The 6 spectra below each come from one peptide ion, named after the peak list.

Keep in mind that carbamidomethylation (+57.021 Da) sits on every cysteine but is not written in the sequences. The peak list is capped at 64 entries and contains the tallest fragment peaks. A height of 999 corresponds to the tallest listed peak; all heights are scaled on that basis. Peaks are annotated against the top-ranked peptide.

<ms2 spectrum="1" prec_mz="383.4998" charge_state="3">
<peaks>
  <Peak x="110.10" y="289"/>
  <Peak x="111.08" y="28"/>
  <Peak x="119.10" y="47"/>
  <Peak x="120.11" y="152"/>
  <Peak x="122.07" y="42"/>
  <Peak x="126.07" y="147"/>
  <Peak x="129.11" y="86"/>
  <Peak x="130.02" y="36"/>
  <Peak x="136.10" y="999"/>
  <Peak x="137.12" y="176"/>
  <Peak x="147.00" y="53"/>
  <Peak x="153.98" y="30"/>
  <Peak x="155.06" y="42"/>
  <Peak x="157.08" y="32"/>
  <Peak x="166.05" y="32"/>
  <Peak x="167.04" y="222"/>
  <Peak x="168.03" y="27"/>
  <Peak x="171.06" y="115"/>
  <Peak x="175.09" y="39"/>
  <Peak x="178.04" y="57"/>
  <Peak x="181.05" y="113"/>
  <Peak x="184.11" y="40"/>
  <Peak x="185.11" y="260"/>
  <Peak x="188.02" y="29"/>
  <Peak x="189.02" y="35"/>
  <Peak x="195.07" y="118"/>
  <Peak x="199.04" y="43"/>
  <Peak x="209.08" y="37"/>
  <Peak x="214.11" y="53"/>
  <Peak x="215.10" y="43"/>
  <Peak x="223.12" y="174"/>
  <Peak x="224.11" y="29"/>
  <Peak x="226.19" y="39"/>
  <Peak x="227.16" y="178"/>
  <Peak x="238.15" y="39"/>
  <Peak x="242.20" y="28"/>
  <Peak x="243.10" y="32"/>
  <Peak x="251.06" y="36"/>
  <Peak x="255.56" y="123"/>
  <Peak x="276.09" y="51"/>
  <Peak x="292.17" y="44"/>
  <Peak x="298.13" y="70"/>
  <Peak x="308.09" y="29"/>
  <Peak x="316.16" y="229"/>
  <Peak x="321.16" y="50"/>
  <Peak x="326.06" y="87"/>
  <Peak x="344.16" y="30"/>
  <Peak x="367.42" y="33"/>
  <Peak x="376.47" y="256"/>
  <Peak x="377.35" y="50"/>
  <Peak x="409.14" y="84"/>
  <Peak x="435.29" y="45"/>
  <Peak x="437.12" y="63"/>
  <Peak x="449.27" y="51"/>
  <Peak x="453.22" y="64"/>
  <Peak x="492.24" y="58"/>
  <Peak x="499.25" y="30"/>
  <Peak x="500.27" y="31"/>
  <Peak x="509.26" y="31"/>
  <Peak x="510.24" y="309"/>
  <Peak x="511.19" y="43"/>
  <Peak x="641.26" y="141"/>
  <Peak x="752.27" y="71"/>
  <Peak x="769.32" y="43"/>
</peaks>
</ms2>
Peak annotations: 185.11 -> y(1) +R(+10), 316.16 -> y(2) +M, 453.22 -> y(3) +H, 227.16 -> y(3)(2+), 255.56 -> y(4)(2+) +G, 171.06 -> y(4)(3+), 641.26 -> y(5) +M, 321.16 -> y(5)(2+), 769.32 -> y(6) +Q, 167.04 -> y(1)-H2O, 298.13 -> y(2)-H2O, 199.04 -> b(2)-H2O, 510.24 -> y(4) or y(8)(2+), 110.10 -> imm H, 136.10 -> imm Y
ID: ESYQMGHMR(+10)
Assignment confidence: 99%
Other possibilities: none

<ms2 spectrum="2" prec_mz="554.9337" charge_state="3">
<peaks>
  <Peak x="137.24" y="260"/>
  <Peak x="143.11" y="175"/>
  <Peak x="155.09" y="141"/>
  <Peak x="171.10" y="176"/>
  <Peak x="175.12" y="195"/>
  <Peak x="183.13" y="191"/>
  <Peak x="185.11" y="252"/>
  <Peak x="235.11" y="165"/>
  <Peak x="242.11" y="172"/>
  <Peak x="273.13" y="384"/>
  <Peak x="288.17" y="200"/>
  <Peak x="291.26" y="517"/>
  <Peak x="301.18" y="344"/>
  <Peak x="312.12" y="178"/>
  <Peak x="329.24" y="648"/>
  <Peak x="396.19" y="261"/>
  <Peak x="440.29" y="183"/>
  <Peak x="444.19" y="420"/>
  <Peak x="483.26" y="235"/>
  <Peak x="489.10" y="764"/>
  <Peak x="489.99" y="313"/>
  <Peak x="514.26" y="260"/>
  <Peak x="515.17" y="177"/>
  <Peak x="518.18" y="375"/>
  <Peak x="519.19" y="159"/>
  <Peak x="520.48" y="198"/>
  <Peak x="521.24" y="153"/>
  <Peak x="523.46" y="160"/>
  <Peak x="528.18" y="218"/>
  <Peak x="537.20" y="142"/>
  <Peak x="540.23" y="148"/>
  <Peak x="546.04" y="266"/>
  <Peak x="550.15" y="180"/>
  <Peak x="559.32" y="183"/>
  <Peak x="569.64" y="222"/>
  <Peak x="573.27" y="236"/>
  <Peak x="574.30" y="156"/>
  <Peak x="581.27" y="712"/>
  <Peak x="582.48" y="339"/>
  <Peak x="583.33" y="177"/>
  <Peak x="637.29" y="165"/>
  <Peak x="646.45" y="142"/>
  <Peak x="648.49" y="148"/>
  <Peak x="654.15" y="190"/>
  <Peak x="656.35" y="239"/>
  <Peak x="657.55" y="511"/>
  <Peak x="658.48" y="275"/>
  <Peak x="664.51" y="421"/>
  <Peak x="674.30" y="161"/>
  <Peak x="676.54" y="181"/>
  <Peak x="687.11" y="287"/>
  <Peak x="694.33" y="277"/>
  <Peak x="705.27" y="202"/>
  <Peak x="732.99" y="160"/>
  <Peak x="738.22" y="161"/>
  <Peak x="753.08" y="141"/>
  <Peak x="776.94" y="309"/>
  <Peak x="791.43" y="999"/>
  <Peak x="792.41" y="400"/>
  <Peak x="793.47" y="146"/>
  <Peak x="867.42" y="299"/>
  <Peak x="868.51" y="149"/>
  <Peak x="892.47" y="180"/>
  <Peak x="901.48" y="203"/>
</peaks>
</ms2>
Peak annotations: 185.11 -> y(1) +R(+10), 329.24 -> y(3) +GS, 444.19 -> y(4) +D, 581.27 -> y(5) +H, 291.26 -> y(5)(2+), 694.33 -> y(6) +L, 791.43 -> y(7) +P, 396.19 -> y(7)(2+), 892.47 -> y(8) +T, 664.51 -> y(12)(2+), 732.99 -> y(13)(2+) +H, 489.10 -> y(13)(3+), 312.12 -> y(3)-NH3, 171.10 -> a(2), 792.41 -> y(7) iso1
ID: TPHYGSQTPLHDGSR(+10)
Assignment confidence: 99%
Other possibilities: none

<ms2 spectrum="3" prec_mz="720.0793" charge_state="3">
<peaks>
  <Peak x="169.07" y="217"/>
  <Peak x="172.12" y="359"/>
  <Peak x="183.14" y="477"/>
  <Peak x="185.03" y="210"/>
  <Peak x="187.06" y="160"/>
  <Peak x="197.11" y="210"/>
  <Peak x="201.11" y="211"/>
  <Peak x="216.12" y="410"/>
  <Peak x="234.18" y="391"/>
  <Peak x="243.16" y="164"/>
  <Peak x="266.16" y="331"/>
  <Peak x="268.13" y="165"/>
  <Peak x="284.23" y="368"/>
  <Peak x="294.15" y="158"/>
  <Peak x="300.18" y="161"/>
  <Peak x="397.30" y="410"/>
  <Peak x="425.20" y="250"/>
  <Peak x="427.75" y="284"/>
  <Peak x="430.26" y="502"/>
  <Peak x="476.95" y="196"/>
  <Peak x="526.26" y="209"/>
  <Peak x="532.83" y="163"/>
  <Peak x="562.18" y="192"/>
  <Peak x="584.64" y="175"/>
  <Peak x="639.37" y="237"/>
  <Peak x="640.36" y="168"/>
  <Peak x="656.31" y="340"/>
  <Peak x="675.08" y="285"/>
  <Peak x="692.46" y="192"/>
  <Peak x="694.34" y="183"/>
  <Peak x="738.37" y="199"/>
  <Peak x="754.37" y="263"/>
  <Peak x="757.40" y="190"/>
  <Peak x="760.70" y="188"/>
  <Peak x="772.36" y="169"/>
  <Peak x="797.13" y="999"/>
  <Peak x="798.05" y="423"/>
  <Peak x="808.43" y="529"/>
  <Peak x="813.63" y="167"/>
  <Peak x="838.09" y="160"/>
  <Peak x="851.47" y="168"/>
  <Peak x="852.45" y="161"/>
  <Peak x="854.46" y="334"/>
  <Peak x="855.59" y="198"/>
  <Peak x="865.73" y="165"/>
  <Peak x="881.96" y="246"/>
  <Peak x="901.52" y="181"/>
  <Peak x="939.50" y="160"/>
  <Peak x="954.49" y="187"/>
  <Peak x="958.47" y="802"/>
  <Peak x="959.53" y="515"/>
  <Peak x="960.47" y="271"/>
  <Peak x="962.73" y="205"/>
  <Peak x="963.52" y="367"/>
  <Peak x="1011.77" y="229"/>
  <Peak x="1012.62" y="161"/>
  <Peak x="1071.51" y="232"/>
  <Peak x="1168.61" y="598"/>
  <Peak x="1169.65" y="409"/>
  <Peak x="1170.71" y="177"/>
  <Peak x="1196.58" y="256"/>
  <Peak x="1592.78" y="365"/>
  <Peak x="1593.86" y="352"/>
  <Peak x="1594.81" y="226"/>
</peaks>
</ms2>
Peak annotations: 284.23 -> y(2) +EK(+8), 397.30 -> y(3) +I, 526.26 -> y(4) +E, 639.37 -> y(5) +L, 754.37 -> y(6) +D, 901.52 -> y(7) +F, 958.47 -> y(8) +G, 1071.51 -> y(9) +I, 1168.61 -> y(10) +P, 584.64 -> y(10)(2+), 1592.78 -> y(14), 797.13 -> y(14)(2+), 963.52 -> y(17)(2+) +PVK(+8), 1011.77 -> y(18)(2+) +P, 675.08 -> y(18)(3+), 234.18 -> b(2) +K(+8)P, 430.26 -> b(4) +PV, 760.70 -> b(14)(2+), 881.96 -> b(16)(2+) +LE, 266.16 -> y(2)-H2O, 216.12 -> b(2)-H2O or b(4)(2+), 694.34 -> b(13)-NH3(2+) or b(13)-H2O(2+), 808.43 -> b(15)-H2O(2+) or b(15)-NH3(2+), 954.49 -> y(17)-NH3(2+) or y(17)-H2O(2+), 959.53 -> y(8) iso1, 1169.65 -> y(10) iso1, 1593.86 -> y(14) iso1
ID: K(+8)PPVK(+8)PPTEPIGFDLEIEK(+8)
Assignment confidence: 99%
Other possibilities: none

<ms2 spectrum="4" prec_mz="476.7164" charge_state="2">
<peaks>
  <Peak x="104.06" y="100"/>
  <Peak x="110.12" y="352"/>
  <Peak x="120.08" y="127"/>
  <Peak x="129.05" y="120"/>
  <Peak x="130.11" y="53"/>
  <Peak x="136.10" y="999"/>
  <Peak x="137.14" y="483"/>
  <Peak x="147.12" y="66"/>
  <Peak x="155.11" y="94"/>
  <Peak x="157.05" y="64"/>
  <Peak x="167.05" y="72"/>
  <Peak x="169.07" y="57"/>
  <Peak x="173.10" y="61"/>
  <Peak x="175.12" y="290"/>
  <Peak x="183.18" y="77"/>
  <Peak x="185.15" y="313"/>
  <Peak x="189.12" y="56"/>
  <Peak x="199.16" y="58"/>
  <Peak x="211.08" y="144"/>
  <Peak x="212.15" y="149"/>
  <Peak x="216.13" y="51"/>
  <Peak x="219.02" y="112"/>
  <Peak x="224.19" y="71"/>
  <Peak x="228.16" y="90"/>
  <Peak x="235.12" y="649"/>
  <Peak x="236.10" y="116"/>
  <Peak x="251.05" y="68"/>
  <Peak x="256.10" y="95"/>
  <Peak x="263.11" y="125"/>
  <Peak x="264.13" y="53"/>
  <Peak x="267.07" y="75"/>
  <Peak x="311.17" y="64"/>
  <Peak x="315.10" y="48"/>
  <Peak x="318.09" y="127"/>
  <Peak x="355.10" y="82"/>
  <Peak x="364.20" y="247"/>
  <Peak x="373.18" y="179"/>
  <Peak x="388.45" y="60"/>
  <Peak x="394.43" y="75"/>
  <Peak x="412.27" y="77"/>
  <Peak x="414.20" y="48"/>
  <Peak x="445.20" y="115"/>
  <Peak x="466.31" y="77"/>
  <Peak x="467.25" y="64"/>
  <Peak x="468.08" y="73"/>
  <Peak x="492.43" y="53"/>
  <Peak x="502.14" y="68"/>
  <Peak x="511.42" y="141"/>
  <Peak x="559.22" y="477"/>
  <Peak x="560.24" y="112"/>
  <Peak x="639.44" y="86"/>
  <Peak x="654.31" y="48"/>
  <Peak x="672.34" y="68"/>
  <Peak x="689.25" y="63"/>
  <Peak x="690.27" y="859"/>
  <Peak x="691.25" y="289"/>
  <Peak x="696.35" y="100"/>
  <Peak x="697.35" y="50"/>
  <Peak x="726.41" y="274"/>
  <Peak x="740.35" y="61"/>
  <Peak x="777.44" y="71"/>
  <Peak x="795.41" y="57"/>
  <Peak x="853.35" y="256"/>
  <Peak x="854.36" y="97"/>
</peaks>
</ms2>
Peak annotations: 185.15 -> y(1) +R(+10), 373.18 -> y(3) +MG, 502.14 -> y(4) +E, 559.22 -> y(5) +G, 690.27 -> y(6) +M, 853.35 -> y(7) +Y, 263.11 -> b(2) +VY, 167.05 -> y(1)-H2O, 224.19 -> y(2)-H2O, 355.10 -> y(3)-H2O, 672.34 -> y(6)-H2O, 235.12 -> a(2), 104.06 -> imm M, 136.10 -> imm Y, 560.24 -> y(5) iso1, 691.25 -> y(6) iso1, 854.36 -> y(7) iso1
ID: VYMGEMGR(+10)
Assignment confidence: 99%
Other possibilities: none

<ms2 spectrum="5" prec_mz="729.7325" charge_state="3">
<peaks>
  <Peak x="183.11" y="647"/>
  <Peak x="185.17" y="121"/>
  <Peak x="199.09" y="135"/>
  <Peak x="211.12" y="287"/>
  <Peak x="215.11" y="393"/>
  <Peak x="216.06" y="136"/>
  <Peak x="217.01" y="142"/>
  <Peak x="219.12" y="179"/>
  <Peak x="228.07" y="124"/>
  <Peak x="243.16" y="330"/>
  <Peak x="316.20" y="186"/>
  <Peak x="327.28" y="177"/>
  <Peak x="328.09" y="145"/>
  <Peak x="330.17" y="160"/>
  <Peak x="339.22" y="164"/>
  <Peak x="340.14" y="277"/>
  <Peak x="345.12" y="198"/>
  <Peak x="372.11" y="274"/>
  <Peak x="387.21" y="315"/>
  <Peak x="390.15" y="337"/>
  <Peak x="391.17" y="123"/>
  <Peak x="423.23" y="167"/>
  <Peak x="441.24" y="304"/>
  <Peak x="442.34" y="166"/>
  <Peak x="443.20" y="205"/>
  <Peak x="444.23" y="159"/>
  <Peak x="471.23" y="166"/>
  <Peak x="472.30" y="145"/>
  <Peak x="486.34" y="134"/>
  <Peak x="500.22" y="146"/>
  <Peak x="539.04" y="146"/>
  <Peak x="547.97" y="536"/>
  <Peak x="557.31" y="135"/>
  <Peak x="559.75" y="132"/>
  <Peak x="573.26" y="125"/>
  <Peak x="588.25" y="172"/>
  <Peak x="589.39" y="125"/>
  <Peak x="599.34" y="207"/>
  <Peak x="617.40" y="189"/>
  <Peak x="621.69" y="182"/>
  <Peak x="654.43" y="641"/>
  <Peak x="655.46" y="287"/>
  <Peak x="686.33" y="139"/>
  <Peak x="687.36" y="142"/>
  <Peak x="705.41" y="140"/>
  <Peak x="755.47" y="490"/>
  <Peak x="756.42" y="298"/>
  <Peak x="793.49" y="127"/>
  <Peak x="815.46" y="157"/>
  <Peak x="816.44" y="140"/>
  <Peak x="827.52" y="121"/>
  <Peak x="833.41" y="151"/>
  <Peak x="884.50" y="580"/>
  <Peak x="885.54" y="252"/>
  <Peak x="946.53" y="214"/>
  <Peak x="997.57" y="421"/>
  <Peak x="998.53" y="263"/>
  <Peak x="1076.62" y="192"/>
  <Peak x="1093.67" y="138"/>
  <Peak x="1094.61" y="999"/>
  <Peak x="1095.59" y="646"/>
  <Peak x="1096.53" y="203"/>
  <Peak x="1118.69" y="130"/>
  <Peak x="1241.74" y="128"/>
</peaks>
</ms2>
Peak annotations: 339.22 -> y(3) +AIK(+8), 486.34 -> y(4) +F, 557.31 -> y(5) +A, 654.43 -> y(6) +P, 755.47 -> y(7) +T, 884.50 -> y(8) +E, 997.57 -> y(9) +L, 1094.61 -> y(10) +P, 547.97 -> y(10)(2+), 1241.74 -> y(11) +F, 621.69 -> y(11)(2+), 243.16 -> b(2) +EL, 390.15 -> b(3) +F, 617.40 -> b(5) +VQ, 833.41 -> b(7) +SE, 946.53 -> b(8) +I, 1093.67 -> b(9) +F, 372.11 -> b(3)-H2O, 471.23 -> b(4)-H2O, 599.34 -> b(5)-H2O, 686.33 -> b(6)-H2O, 687.36 -> b(6)-NH3, 215.11 -> a(2), 391.17 -> b(3) iso1, 655.46 -> y(6) iso1, 756.42 -> y(7) iso1, 885.54 -> y(8) iso1, 998.53 -> y(9) iso1, 1095.59 -> y(10) iso1
ID: ELFVQSEIFPLETPAFAIK(+8)
Assignment confidence: 99%
Other possibilities: none

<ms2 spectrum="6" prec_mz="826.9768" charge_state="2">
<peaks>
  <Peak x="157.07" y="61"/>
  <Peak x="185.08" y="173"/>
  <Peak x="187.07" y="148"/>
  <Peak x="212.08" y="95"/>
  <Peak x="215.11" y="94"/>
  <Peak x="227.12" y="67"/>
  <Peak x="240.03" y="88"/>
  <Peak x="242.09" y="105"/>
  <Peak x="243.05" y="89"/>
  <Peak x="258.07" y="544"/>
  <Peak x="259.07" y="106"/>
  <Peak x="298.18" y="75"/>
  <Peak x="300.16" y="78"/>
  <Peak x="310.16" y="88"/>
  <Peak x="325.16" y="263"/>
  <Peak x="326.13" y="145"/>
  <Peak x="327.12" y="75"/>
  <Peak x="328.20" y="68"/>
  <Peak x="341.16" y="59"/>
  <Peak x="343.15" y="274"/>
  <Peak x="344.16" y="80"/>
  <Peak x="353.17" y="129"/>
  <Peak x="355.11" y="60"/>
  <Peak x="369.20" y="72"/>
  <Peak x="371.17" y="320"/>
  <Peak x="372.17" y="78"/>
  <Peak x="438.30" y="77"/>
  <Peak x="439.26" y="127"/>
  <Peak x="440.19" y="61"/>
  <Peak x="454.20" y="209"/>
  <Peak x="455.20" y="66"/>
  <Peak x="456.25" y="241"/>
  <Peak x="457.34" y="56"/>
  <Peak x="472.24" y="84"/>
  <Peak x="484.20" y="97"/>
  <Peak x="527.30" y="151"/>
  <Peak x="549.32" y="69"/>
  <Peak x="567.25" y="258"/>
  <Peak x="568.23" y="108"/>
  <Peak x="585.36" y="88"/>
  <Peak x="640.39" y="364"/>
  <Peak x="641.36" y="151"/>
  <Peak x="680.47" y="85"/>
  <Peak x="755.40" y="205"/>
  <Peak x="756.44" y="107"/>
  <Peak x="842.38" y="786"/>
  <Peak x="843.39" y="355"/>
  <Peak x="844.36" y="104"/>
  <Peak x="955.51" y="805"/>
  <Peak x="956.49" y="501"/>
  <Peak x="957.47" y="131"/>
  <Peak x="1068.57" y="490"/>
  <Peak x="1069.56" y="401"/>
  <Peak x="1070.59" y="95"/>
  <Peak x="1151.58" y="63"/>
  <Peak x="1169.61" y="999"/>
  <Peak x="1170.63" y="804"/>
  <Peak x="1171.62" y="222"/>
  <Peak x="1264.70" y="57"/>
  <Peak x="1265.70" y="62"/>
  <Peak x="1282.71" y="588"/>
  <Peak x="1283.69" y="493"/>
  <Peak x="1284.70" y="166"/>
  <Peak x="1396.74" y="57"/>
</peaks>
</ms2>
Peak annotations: 185.08 -> y(1) +R(+10), 298.18 -> y(2) +L, 369.20 -> y(3) +A, 456.25 -> y(4) +S, 527.30 -> y(5) +A, 640.39 -> y(6) +I, 755.40 -> y(7) +D, 842.38 -> y(8) +S, 955.51 -> y(9) +L, 1068.57 -> y(10) +L, 1169.61 -> y(11) +T, 1282.71 -> y(12) +L, 187.07 -> b(2) +EG, 258.07 -> b(3) +A, 371.17 -> b(4) +I, 484.20 -> b(5) +L, 1284.70 -> b(13), 438.30 -> y(4)-H2O, 439.26 -> y(4)-NH3, 1151.58 -> y(11)-H2O, 1264.70 -> y(12)-H2O, 1265.70 -> y(12)-NH3, 240.03 -> b(3)-H2O, 353.17 -> b(4)-H2O, 567.25 -> b(6)-H2O, 680.47 -> b(7)-H2O, 343.15 -> a(4), 585.36 -> b(6) or y(11)(2+), 372.17 -> b(4) iso1, 457.34 -> y(4) iso1, 568.23 -> b(6)-H2O iso1, 641.36 -> y(6) iso1, 756.44 -> y(7) iso1, 843.39 -> y(8) iso1, 956.49 -> y(9) iso1, 1069.56 -> y(10) iso1, 1170.63 -> y(11) iso1, 1283.69 -> y(12) iso1
ID: EGAILTLLSDIASALR(+10)
Assignment confidence: 99%
Other possibilities: none

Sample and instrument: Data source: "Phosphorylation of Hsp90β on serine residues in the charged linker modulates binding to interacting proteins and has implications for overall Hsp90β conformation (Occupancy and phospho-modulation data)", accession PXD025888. The sample comes from Homo sapiens. Hsp90β immunopurified, SDS-PAGE, trypsin/LysC digestion, SILAC heavy reference mixed 1:1; or miST digestion with TiO2 phosphopeptide enrichment. Orbitrap Fusion, nanoLC C18, PRM or DDA. Mass spectrometer: Orbitrap Fusion. The fragment scans are low resolution (about ±0.5 m/z).